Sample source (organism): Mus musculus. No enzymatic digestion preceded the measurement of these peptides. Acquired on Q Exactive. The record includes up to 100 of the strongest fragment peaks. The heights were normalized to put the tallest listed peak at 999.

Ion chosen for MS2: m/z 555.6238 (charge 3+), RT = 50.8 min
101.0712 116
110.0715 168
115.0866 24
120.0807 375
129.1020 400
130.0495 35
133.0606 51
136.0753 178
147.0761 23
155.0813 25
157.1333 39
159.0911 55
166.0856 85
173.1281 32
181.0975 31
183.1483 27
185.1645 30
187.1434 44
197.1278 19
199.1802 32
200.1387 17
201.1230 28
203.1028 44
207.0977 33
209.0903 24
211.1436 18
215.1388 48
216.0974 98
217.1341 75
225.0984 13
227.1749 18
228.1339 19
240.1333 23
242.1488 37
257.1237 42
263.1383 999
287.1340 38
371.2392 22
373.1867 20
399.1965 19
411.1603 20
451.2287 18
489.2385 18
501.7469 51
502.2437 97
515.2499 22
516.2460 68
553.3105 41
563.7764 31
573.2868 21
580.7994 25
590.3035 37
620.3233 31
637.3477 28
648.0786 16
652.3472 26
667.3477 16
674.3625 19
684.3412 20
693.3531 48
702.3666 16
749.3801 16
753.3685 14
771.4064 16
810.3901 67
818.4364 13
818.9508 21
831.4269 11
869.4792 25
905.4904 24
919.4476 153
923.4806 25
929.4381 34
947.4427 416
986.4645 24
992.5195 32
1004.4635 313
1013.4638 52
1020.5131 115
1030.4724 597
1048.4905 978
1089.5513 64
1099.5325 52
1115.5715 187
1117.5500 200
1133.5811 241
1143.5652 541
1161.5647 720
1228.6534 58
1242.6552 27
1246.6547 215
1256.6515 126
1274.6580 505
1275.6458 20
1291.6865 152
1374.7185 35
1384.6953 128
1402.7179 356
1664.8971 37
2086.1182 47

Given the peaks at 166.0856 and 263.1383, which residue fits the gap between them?
The observed gap, 97.0527, agrees with the residue mass of proline (P), 97.0528.

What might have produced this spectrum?
TNAFRYGHTLIQPF (secure)

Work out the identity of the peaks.
263.1383: y2; 1048.4905: b9; 1161.5647: b10; 1030.4724: b9-H2O; 1143.5652: b10-H2O; 1274.6580: b11; 947.4427: b8; 120.0807: imm F; 1402.7179: b12; 1133.5811: a10; 136.0753: imm Y; 110.0715: imm H; 919.4476: a8; 1384.6953: b12-H2O; 1256.6515: b11-H2O; 101.0712: imm Q; 216.0974: b2; 166.0856: y1; 810.3901: b7; 215.1388: int. TL; 693.3531: b12-NH3^2+; 187.1434: int. TL-CO; 287.1340: b3; 590.3035: b5; 242.1488: int. IQ; 1374.7185: a12; 929.4381: b8-H2O; 199.1802: int. LI-CO; 373.1867: y3-H2O; 197.1278: int. TL-H2O; 227.1749: int. LI; 753.3685: b6

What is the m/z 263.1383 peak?
The identity of the m/z 263.1383 peak is y2: the last 2 residues (PF), charge 1+.

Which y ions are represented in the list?
y1 and y2.

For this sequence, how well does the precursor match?
Theoretical m/z = 555.6230, thus error = +1.5 ppm.

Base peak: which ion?
The identity of the m/z 263.1383 peak is y2: the last 2 residues (PF), charge 1+.